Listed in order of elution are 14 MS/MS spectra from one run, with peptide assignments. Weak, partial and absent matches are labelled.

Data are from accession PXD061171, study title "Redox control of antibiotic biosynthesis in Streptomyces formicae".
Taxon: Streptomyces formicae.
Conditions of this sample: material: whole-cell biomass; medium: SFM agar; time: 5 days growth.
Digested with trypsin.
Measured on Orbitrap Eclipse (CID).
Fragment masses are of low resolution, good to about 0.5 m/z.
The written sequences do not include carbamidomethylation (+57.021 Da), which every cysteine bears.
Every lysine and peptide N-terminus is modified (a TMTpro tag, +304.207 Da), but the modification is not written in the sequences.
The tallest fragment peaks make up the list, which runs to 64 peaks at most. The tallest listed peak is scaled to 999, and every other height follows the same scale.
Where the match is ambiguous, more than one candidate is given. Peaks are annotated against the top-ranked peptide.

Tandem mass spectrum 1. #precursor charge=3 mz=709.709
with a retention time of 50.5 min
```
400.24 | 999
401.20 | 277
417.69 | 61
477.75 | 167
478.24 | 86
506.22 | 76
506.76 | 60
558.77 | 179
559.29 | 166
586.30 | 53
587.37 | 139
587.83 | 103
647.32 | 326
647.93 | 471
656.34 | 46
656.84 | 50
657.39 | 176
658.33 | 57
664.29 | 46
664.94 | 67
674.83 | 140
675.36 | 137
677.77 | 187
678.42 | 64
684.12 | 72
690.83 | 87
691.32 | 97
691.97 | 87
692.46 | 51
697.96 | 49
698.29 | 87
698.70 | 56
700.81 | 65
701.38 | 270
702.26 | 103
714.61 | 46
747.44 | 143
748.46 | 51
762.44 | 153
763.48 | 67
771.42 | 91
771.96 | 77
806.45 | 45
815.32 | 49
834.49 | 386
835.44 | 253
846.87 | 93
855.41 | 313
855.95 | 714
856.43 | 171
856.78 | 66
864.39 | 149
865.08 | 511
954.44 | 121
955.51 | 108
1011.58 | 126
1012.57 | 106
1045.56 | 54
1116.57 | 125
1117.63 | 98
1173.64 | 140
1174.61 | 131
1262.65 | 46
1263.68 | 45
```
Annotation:
ion	m/z
y4+	400.24
b7+	834.49
y14++	647.32
b17-H2O++	855.41
y4+ iso1	401.20
y7+	701.38
b7+ iso1	835.44
b10++	558.77
y10++	477.75
b15-H2O++	762.44
b17++	864.39
b6+	747.44
b11+	1173.64
b11++	587.37
y11+	1011.58
b10+	1116.57
y10+	954.44
y7+ iso1	702.26
b10+ iso1	1117.63
y15++	691.32
b15++	771.42
y11++	506.22
b9+	1045.56
y6+	586.30
b6+ iso1	748.46
b13++	664.29
Possible identities:
* VAGGSASPNAGPGVDSVPAGR 0.90

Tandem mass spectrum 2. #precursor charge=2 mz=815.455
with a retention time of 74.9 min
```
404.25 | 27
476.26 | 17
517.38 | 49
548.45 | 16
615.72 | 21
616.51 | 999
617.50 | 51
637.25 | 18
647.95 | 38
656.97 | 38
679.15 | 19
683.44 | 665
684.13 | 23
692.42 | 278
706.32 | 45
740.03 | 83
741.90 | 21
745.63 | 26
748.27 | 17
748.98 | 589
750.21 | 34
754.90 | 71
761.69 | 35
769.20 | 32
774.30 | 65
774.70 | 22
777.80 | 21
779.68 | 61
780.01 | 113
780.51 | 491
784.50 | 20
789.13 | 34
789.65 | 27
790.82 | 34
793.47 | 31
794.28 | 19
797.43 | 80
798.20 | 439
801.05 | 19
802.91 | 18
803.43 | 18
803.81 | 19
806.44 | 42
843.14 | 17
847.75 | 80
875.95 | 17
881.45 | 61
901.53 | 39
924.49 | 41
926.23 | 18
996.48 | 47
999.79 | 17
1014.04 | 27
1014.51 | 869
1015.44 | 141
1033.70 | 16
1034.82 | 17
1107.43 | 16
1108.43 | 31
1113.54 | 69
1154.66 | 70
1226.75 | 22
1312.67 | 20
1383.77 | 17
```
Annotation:
ion	m/z
b3+	616.51
y10+	1014.51
y10+ iso1	1015.44
b8+	1154.66
y11+	1113.54
b3+ iso1	617.50
b2+	517.38
y10-H2O+	996.48
y7+	706.32
precursor-H2O++	806.44
b6+	924.49
b5-NH3+	793.47
b1+	404.25
y12+	1226.75
b10+	1312.67
b5-NH3+ iso1	794.28
b11+	1383.77
y5+	476.26
Possible identities:
* VIVPPNTEGTALD 0.99

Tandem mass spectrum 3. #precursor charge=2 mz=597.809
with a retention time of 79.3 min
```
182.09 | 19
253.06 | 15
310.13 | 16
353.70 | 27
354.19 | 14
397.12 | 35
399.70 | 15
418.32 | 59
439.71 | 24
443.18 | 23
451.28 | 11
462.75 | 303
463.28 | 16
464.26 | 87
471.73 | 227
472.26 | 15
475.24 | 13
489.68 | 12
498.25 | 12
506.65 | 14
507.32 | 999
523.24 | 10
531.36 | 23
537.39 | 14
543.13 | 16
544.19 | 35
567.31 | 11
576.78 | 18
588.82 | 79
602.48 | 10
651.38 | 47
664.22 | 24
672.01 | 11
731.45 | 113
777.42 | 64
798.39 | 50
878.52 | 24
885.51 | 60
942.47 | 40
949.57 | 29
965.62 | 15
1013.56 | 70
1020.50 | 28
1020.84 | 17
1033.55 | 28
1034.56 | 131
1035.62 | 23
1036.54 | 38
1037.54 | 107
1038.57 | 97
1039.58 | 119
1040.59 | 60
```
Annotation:
ion	m/z
precursor-H2O++	588.82
b7+	1013.56
b5+	885.51
b4+	798.39
b3+	651.38
b6+	942.47
y4+	397.12
y5+	544.19
y1+	182.09
y3+	310.13
y2+	253.06
Possible identities:
* FAQFSGAY 0.90

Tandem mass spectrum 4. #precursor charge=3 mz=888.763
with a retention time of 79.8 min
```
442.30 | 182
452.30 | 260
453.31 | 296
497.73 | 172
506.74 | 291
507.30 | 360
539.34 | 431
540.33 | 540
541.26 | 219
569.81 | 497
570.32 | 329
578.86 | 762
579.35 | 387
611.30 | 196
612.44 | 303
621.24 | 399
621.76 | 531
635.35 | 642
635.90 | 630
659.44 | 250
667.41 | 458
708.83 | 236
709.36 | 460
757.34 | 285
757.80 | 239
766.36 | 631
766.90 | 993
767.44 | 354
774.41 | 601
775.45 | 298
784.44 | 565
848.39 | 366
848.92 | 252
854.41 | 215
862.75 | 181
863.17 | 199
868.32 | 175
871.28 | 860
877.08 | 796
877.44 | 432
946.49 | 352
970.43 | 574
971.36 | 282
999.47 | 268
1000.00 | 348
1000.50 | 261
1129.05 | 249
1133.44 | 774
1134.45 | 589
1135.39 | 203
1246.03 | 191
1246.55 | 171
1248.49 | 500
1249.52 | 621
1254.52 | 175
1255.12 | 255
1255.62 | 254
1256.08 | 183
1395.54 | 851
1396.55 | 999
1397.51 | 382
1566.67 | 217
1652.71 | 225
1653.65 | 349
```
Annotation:
ion	m/z
b11++	766.90
y11+	1395.54
y9+	1133.44
b8++	578.86
b9++	635.35
b4+	774.41
y9+ iso1	1134.45
y8+	970.43
y10+	1248.49
b10++	709.36
y5+	667.41
y15++	877.44
b12++	848.39
b4+ iso1	775.45
b6++	506.74
b11-H2O++ or b4-NH3+	757.34
y8+ iso1	971.36
b15++	999.47
b3+	659.44
y14+	1652.71
b19++	1246.03
y7++	442.30
y15-H2O++	868.32
Possible identities:
* QILN[Deamidated]HTSGIFDYSTDEEFSR 0.90
* Q[Deamidated]ILNHTSGIFDYSTDEEFSR 0.05
Too few site-determining ions to place the modification firmly.

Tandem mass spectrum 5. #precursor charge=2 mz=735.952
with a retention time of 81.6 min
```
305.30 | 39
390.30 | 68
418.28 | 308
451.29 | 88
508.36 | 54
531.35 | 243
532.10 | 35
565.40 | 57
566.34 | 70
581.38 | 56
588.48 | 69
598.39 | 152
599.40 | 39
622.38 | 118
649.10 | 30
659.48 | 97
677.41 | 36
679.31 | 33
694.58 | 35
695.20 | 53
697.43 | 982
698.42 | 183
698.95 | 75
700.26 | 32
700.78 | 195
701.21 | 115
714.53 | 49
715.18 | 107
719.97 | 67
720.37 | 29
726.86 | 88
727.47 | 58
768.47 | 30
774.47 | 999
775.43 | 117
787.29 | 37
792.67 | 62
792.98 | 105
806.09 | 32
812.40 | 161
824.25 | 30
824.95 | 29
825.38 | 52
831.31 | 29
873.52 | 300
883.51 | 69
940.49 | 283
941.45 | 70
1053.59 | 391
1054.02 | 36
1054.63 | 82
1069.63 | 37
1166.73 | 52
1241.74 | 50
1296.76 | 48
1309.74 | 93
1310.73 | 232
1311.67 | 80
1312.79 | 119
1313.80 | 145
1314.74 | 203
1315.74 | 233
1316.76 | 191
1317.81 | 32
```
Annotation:
ion	m/z
b5+	774.47
y6+	697.43
y10+	1053.59
b1+	418.28
b6+	873.52
y9+	940.49
b2+	531.35
y6+ iso1	698.42
y7+	812.40
y5+	598.39
b5+ iso1	775.43
b4+	659.48
precursor-H2O++	726.86
y9+ iso1	941.45
y8+	883.51
b3+	588.48
a1+	390.30
y5-NH3+	581.38
b9-NH3+	1166.73
b10+	1296.76
y5+ iso1	599.40
b8+	1069.63
Possible identities:
* LLGADVPVNLR 0.99

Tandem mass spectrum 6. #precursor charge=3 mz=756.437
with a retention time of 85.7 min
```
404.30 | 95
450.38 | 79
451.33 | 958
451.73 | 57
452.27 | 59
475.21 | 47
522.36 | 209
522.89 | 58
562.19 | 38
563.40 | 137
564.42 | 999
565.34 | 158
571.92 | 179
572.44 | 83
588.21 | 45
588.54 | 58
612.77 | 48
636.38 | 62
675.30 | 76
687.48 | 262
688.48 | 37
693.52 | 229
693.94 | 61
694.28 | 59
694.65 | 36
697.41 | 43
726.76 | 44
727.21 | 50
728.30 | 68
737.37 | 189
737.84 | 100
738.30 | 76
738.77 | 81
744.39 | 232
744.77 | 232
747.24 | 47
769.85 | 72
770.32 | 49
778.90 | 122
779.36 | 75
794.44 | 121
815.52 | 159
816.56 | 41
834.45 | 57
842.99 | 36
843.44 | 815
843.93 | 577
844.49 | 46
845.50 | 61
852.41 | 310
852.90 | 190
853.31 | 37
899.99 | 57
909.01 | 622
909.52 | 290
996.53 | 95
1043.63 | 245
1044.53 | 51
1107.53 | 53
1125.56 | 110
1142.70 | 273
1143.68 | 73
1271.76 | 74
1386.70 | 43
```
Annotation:
ion	m/z
y2+	564.42
y1+	451.33
b13-H2O++	843.44
b14++	909.01
b13++	852.41
b8+	1142.70
b4+	687.48
b7+	1043.63
y3+	693.52
b7++	522.36
b11++	737.37
b8++	571.92
b5+	815.52
y2+ iso1	565.34
y7++	563.40
b12-H2O++	778.90
y4+	794.44
y7+	1125.56
y6+	996.53
b1+	404.30
b9+	1271.76
b8+ iso1	1143.68
b9++	636.38
b10++	693.94
b3+	588.54
b14-H2O++	899.99
y7-H2O+	1107.53
b7+ iso1	1044.53
y8++	612.77
b2+	475.21
b10+	1386.70
b5+ iso1	816.56
b4+ iso1	688.48
Possible identities:
* VALVQN[Deamidated]LVEDSTELK 0.85
* VALVQ[Deamidated]NLVEDSTELK 0.10
Too few site-determining ions to place the modification firmly.

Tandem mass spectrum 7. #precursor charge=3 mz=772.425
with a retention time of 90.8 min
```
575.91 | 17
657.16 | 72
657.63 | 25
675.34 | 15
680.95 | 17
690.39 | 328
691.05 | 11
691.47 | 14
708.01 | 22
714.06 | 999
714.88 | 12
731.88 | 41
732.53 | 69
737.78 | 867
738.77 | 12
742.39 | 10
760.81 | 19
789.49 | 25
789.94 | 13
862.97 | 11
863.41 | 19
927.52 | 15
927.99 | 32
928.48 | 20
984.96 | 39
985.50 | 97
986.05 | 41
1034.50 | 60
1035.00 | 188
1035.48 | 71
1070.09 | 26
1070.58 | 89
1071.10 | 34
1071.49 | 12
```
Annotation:
ion	m/z
b12++	1035.00
b11++	985.50
b13++	1070.58
b7++	731.88
b8++	789.49
Possible identities:
* LKELEQIDFEDVAAS 0.90

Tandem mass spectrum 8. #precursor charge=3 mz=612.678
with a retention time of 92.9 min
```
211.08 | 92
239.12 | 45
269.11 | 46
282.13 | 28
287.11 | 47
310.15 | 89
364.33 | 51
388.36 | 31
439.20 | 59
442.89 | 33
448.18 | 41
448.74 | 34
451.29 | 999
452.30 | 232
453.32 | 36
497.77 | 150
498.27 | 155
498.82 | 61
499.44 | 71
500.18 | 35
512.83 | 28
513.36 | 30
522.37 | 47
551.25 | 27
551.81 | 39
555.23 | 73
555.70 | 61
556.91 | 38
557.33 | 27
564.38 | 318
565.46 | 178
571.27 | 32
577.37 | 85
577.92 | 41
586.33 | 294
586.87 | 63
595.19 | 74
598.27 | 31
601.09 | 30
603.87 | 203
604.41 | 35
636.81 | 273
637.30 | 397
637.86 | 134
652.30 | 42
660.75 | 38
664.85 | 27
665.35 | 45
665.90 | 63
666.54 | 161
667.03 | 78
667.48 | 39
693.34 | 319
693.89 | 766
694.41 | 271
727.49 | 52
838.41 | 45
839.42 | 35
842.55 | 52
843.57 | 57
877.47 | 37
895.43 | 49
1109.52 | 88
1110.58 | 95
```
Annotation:
ion	m/z
y1+	451.29
b8++	637.30
b9++ or y9++	693.34
y2+	564.38
b6++	497.77
b7+	1109.52
b7++	555.23
y3+	727.49
y4+	842.55
b5+	895.43
b4+	838.41
b3+	652.30
b5++	448.18
b5-H2O+	877.47
Possible identities:
* FAEWGVDYLK 0.99

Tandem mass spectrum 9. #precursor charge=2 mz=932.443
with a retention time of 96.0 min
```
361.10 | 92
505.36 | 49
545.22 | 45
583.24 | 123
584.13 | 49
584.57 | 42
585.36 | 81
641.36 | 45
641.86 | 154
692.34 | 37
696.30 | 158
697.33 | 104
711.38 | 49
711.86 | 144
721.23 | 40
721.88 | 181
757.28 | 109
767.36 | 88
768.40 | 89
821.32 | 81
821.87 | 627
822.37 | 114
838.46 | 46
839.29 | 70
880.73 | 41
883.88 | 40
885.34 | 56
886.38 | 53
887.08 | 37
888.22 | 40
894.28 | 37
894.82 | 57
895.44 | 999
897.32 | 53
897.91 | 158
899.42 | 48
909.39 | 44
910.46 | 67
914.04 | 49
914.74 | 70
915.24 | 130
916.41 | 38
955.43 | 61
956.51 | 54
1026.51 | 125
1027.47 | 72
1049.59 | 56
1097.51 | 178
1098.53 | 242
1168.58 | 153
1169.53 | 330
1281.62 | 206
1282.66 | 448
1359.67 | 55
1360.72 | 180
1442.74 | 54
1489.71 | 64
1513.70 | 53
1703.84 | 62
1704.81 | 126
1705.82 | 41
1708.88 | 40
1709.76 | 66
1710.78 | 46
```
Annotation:
ion	m/z
b10+	1281.62
b8+	1097.51
y6+ or b3+	696.30
y12+ or b9+	1168.58
b7+	1026.51
y5+	583.24
y7+	767.36
b7+ iso1	1027.47
b6+	955.43
y5+ iso1	584.13
y8+	838.46
y9+	909.39
Possible identities:
* EDFSTAAAALCAEFG 0.85

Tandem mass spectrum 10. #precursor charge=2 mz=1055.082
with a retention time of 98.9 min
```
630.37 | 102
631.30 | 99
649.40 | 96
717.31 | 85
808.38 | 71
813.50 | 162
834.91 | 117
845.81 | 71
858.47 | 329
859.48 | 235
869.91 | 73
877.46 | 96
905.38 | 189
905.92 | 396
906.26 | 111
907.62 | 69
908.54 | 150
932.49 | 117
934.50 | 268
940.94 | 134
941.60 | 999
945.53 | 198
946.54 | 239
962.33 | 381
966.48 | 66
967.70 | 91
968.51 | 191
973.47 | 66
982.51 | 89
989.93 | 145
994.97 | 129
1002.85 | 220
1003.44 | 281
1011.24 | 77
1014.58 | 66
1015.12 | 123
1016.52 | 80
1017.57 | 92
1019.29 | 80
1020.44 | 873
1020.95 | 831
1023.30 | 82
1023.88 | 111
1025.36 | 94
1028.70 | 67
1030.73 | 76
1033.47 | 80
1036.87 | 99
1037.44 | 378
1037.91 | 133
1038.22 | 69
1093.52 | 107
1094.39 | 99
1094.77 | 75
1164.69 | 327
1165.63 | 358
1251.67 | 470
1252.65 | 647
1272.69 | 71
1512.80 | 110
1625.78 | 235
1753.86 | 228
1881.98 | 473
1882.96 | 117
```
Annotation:
ion	m/z
b9+	1251.67
y7+	858.47
b8+	1164.69
b6+	946.54
y7+ iso1	859.48
y8+	945.53
b7+	1093.52
y9+	1016.52
Possible identities:
* LVVDNTFASPYLQQPL 0.45

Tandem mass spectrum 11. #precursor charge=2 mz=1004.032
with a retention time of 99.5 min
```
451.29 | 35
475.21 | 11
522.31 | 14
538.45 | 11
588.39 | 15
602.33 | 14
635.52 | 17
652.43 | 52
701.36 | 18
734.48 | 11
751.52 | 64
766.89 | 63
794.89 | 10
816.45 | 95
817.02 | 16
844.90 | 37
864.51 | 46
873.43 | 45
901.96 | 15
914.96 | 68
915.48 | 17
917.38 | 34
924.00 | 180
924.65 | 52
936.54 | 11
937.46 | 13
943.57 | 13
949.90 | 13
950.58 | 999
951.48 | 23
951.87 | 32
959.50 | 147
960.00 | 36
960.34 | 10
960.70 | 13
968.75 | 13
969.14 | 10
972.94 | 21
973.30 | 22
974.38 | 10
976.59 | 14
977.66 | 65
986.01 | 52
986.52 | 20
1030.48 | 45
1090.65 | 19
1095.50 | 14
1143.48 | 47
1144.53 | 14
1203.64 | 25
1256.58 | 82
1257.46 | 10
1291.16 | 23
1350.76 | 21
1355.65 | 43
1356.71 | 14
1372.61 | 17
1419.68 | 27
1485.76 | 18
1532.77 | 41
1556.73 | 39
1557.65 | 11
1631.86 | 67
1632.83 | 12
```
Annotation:
ion	m/z
b5-NH3+	816.45
b12+	1631.86
b11+	1532.77
y16-H2O+	1556.73
y10+	917.38
b10+	1419.68
b8+	1203.64
b12+ iso1	1632.83
Possible identities:
* QADITQEISEIVGGTAA 0.90

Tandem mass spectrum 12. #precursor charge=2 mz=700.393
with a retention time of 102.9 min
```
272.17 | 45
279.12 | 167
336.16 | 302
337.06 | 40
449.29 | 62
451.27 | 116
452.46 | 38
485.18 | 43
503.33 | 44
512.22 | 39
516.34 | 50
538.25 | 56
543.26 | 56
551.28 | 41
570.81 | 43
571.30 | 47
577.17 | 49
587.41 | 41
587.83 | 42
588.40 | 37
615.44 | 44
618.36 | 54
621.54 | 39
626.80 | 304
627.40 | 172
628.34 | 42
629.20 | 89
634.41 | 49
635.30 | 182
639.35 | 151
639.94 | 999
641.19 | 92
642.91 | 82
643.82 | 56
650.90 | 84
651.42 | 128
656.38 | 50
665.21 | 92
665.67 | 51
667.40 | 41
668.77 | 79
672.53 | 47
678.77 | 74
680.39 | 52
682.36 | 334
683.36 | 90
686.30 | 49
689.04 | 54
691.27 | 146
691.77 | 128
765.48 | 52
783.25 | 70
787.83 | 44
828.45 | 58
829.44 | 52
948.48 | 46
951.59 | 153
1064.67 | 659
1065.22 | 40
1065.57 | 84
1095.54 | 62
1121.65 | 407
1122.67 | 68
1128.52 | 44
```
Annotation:
ion	m/z
b7+	1064.67
b8+	1121.65
y3+	336.16
y6+	635.30
y2+	279.12
b6+	951.59
precursor-H2O++	691.27
b8+ iso1	1122.67
y4+	449.29
b4+	765.48
b3-H2O+	634.41
y9+	948.48
Possible identities:
* FTVLDAIGPY 0.98

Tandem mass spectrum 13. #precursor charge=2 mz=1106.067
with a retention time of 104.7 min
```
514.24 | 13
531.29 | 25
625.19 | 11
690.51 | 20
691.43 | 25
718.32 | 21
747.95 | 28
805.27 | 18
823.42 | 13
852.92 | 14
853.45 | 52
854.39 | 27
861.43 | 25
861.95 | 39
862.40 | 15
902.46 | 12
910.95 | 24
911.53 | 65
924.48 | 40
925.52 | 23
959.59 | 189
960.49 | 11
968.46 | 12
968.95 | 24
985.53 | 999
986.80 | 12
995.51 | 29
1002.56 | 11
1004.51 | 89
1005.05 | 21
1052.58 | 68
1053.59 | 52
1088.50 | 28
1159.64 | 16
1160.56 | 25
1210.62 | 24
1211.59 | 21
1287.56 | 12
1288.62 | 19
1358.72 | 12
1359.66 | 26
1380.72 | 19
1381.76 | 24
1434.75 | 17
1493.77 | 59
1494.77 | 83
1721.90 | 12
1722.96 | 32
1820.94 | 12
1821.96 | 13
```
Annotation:
ion	m/z
b7+	1052.58
b12+	1493.77
b5+	853.45
b7+ iso1	1053.59
b6+	924.48
b5+ iso1	854.39
b9+	1210.62
b6+ iso1	925.52
y6+	718.32
b9+ iso1	1211.59
b4+	690.51
b11+	1380.72
b15+ iso1	1821.96
b15+	1820.94
b14+	1721.90
Possible identities:
* GEQAYAQGTGLIDIVDAW 0.90

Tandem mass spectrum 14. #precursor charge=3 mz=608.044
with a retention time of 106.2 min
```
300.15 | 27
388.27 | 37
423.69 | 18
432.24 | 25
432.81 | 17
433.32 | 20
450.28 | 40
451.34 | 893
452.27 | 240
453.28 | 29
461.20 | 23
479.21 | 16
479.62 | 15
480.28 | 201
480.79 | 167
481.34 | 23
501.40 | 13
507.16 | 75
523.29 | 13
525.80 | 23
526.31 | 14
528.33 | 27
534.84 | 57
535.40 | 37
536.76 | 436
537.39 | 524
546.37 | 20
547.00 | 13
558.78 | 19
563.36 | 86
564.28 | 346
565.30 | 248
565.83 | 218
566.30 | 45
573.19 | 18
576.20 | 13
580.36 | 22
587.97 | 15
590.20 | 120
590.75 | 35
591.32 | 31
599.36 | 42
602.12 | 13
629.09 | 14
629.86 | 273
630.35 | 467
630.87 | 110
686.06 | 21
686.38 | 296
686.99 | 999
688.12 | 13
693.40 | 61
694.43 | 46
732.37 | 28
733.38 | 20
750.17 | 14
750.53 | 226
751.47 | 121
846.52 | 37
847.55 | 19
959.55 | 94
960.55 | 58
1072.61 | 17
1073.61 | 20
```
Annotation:
ion	m/z
y1+	451.34
b9++	630.35
b7++	536.76
y2+	564.28
b10++	686.38
y1+ iso1	452.27
y4+	750.53
b8++	565.83
b6++	480.79
y4+ iso1	751.47
b6+	959.55
y3+	693.40
b6+ iso1	960.55
b5+	846.52
y4-H2O+	732.37
y5++	432.24
y7-H2O+	1073.61
b5+ iso1	847.55
b7+	1072.61
Possible identities:
* LAIEDLIGELK 0.99